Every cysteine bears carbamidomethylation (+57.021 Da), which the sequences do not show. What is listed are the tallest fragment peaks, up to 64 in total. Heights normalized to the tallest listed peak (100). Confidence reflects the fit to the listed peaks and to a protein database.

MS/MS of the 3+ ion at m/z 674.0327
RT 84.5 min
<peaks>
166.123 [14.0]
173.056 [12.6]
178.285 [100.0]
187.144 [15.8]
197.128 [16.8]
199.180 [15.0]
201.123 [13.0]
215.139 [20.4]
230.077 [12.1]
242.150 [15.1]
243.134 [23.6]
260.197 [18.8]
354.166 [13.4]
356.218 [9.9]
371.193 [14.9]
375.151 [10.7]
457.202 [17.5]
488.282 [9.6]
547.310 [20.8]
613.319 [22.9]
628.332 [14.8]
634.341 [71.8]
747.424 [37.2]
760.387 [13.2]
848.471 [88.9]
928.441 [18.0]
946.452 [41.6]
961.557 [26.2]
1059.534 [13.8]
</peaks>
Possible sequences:
- QLELEFADLLTLSSAELK: 99%
Chemical formula: C91H150N20O31
Calculated monoisotopic mass: 2019.0776 Da
Matched intensity: 73%
Bond coverage: 11 of 17
Protein: Uncharacterized protein YdiH (ydiH, P64477)
Species: Escherichia coli
Residues the ladder does not order: Q1-L2, L4-E5, A7-D8, S14-E16, L17-K18
Annotation:
y2 260.197
y5 547.310
y6 634.341
y7 747.424
y8 848.471
y9 961.557
b2 242.150
b3 371.193
b5 613.319
b6 760.387
b8 946.452
b9 1059.534
b3-NH3 354.166
b8-H2O 928.441
int. LT-CO 187.144
int. LT-H2O 197.128
int. LS 201.123
int. LT 215.139
int. LE 243.134
int. LEL 356.218
int. SSAE 375.151

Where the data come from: The sample under study is from Escherichia coli. The study develops and validates false-discovery-rate estimation for protein-protein interactions identified by crosslinking mass spectrometry in E. coli. In this dataset, complexes affinity-purified from E. coli K12 strains with endogenously SPA-tagged RpoB, NusG or YacL were crosslinked with the photoactivatable crosslinker sulfo-SDA. Crosslinked peptides were separated by size exclusion and acquired per fraction in duplicate injections to map the binding site of YacL on RNA polymerase. The sample: run type: fraction series; strain: K12; material: affinity pull-down eluate from cell lysate; genotype: SPA-tagged nusG; treatment: anti-FLAG pull-down, bait NusG; extract: sulfo-SDA crosslinked tryptic peptides, peptide size exclusion fraction; fraction: SEC fraction 07. The proteins underwent trypsin digestion. Analysis was carried out on Orbitrap Fusion Lumos.